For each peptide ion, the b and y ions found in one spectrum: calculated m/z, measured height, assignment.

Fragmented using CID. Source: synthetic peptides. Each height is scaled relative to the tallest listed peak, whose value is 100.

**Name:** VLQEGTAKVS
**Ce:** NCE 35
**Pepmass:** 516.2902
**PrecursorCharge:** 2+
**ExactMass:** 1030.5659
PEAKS
> 205.12(17) <y2+>
> 213.16(15) <b2+>
> 333.21(8) <y3+>
> 341.22(17) <b3+>
> 404.25(8) <y4+>
> 410.21(35) <y8++>
> 414.23(39) <b8++>
> 463.77(100) <b9++>
> 466.76(7) <y9++>
> 470.26(27) <b4+>
> 505.30(8) <y5+>
> 527.28(3) <b5+>
> 562.32(29) <y6+>
> 628.33(6) <b6+>
> 691.36(25) <y7+>
> 699.37(17) <b7+>
> 819.42(26) <y8+>
> 827.46(61) <b8+>
> 926.53(18) <b9+>
> 932.50(2) <y9+>

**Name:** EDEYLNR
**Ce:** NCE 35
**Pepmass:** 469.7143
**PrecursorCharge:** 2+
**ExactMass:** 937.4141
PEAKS
> 175.12(10) <y1+>
> 245.08(2) <b2+>
> 289.16(100) <y2+>
> 347.68(4) <y5++>
> 374.12(3) <b3+>
> 402.25(83) <y3+>
> 537.18(2) <b4+>
> 565.31(35) <y4+>
> 650.27(2) <b5+>
> 694.35(9) <y5+>

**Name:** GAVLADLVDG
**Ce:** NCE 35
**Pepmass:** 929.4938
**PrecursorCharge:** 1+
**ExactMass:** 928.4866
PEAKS
> 341.22(1) <b4+>
> 412.26(2) <b5+>
> 527.28(5) <b6+>
> 589.28(2) <y6+>
> 640.37(33) <b7+>
> 702.37(6) <y7+>
> 739.43(100) <b8+>
> 801.44(2) <y8+>
> 854.46(29) <b9+>
> 872.47(1) <y9+>

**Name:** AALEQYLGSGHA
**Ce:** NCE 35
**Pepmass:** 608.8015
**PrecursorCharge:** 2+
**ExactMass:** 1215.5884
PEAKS
> 227.11(5) <y2+>
> 256.17(9) <b3+>
> 284.14(10) <y3+>
> 371.17(32) <y4+>
> 385.21(20) <b4+>
> 416.70(4) <y8++>
> 428.19(100) <y5+>
> 481.22(7) <y9++>
> 513.27(20) <b5+>
> 537.76(91) <y10++>
> 541.27(65) <y6+>
> 564.28(46) <b11++>
> 573.28(14) <y11++>
> 676.33(29) <b6+>
> 704.34(64) <y7+>
> 789.41(59) <b7+>
> 832.39(68) <y8+>
> 846.44(20) <b8+>
> 933.47(8) <b9+>
> 961.44(40) <y9+>
> 990.49(3) <b10+>
> 1074.52(9) <y10+>

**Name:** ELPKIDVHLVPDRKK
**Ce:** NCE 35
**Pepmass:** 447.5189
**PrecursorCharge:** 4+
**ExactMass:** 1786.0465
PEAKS
> 215.13(4) <y5+++>
> 216.16(11) <y3++>
> 243.13(1) <b2+>
> 322.20(2) <y5++>
> 331.54(5) <y8+++>
> 364.56(100) <y9+++>
> 371.73(1) <y6++>
> 428.27(7) <y7++>
> 466.76(1) <b8++>
> 496.80(3) <y8++>
> 515.65(39) <y13+++>
> 546.34(1) <y4+>
> 547.65(8) <b14+++>
> 553.34(3) <y14+++>
> 572.84(2) <b10++>
> 643.39(2) <y5+>
> 660.39(2) <y11++>
> 678.88(21) <b12++>
> 696.39(10) <b6+>

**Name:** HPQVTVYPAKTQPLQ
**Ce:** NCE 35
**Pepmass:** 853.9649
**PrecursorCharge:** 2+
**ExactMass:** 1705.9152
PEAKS
> 357.21(19) <y3+>
> 462.25(4) <b4+>
> 523.29(4) <y9++>
> 563.29(4) <b5+>
> 586.32(4) <y5+>
> 611.83(8) <b11++>
> 662.36(23) <b6+>
> 672.88(8) <y12++>
> 675.86(12) <b12++>
> 714.41(12) <y6+>
> 724.39(4) <b13++>
> 736.91(19) <y13++>
> 780.93(100) <b14++>
> 785.45(85) <y7+>
> 825.43(77) <b7+>
> 882.50(46) <y8+>
> 993.52(15) <b9+>
> 1045.57(38) <y9+>
> 1121.61(12) <b10+>
> 1144.64(8) <y10+>
> 1222.66(4) <b11+>
> 1245.68(15) <y11+>
> 1344.75(15) <y12+>
> 1350.72(35) <b12+>
> 1472.81(50) <y13+>

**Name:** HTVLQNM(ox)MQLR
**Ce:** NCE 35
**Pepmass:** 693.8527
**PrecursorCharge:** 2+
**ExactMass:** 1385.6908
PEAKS
> 239.11(42) <b2+>
> 288.20(11) <y2+>
> 338.18(16) <b3+>
> 416.26(32) <y3+>
> 451.27(21) <b4+>
> 468.72(5) <y7++>
> 525.27(16) <y8++>
> 547.30(32) <y4+>
> 579.32(21) <b5+>
> 606.80(11) <b10++>
> 625.32(21) <y10++>
> 808.38(58) <y6+>
> 840.40(5) <b7+>
> 936.44(63) <y7+>
> 971.44(5) <b8+>
> 1049.52(79) <y8+>
> 1099.50(11) <b9+>
> 1148.59(100) <y9+>
> 1212.59(16) <b10+>
> 1249.64(32) <y10+>

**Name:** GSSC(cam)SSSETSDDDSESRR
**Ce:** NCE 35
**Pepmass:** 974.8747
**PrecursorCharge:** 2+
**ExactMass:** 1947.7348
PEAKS
> 418.25(18) <y3+>
> 479.16(4) <b5+>
> 533.72(3) <y9++>
> 547.29(3) <y4+>
> 566.19(3) <b6+>
> 584.25(11) <y10++>
> 634.33(100) <y5+>
> 648.77(4) <y11++>
> 653.22(4) <b7+>
> 692.28(11) <y12++>
> 735.80(8) <y13++>
> 749.35(79) <y6+>
> 779.32(10) <y14++>
> 782.26(11) <b8+>
> 859.33(12) <y15++>
> 864.38(61) <y7+>
> 883.31(8) <b9+>
> 887.82(2) <b17++>
> 902.85(18) <y16++>
> 946.36(4) <y17++>
> 1066.44(5) <y9+>
> 1085.37(35) <b11+>
> 1167.49(17) <y10+>
> 1200.40(29) <b12+>
> 1296.53(3) <y11+>
> 1315.42(43) <b13+>
> 1383.56(1) <y12+>
> 1531.50(6) <b15+>
> 1774.63(13) <b17+>

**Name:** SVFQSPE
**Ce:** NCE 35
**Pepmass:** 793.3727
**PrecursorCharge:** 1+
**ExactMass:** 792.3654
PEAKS
> 245.11(4) <y2+>
> 332.15(7) <y3+>
> 334.18(2) <b3+>
> 460.20(6) <y4+>
> 462.23(6) <b4+>
> 549.27(100) <b5+>
> 607.27(14) <y5+>
> 646.32(3) <b6+>

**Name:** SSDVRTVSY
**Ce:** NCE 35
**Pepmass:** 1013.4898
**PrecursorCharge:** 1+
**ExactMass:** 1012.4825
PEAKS
> 545.27(2) <b5+>
> 625.33(2) <y5+>
> 724.40(100) <y6+>
> 745.38(1) <b7+>
> 832.42(4) <b8+>
> 839.43(2) <y7+>

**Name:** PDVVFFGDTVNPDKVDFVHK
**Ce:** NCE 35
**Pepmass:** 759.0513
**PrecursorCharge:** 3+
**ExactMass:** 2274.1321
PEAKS
> 213.09(1) <b2+>
> 284.17(2) <y2+>
> 312.16(15) <b3+>
> 383.24(8) <y3+>
> 411.22(10) <b4+>
> 436.75(2) <y7++>
> 530.31(9) <y4+>
> 542.79(4) <y9++>
> 558.29(8) <b5+>
> 599.81(5) <y10++>
> 645.34(2) <y5+>
> 649.35(1) <y11++>
> 699.87(9) <y12++>
> 705.36(9) <b6+>
> 744.40(3) <y6+>
> 785.90(29) <y14++>
> 859.43(49) <y15++>
> 872.50(2) <y7+>
> 873.42(6) <b16++>
> 877.41(3) <b8+>
> 932.97(100) <y16++>
> 982.50(52) <y17++>
> 987.53(1) <y8+>
> 1032.03(34) <y18++>
> 1077.53(1) <b10+>
> 1084.58(3) <y9+>
> 1089.55(10) <y19++>
> 1191.57(2) <b11+>
> 1198.62(2) <y10+>